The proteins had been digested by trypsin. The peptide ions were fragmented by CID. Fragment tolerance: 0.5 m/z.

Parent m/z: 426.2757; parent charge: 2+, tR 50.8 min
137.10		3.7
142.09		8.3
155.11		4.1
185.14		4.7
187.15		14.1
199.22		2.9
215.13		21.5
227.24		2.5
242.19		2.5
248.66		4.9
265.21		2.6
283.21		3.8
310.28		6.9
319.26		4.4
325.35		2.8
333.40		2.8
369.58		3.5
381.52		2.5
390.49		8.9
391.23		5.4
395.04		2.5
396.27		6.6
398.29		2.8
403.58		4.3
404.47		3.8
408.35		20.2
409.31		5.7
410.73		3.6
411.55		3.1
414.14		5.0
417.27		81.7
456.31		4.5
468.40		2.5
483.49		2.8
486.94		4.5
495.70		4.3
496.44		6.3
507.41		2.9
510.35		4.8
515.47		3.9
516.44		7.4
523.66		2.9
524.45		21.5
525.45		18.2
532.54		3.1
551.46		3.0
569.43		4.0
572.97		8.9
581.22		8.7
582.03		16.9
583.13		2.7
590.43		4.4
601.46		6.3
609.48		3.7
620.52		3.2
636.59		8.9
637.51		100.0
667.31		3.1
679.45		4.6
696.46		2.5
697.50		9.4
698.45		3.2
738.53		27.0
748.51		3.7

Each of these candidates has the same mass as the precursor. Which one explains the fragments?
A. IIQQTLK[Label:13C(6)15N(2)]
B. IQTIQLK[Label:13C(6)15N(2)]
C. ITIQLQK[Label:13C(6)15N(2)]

Option C, ITIQLQK[Label:13C(6)15N(2)]. Per candidate, the matched b and y ions number 7 for A, 7 for B and 12 for C.

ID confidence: 99%
Assignments: 155.11 -> y1+ | 187.15 -> a2+ | 215.13 -> b2+ | 265.21 -> y2-H2O+ | 283.21 -> y2+ | 310.28 -> b3-H2O+ | 396.27 -> y3+ | 417.27 -> parent-H2O++ | 456.31 -> b4+ | 507.41 -> y4-NH3+ | 524.45 -> y4+ | 551.46 -> b5-H2O+ | 569.43 -> b5+ | 637.51 -> y5+ | 679.45 -> b6-H2O+ | 697.50 -> b6+ | 698.45 -> b6+ M+1 | 738.53 -> y6+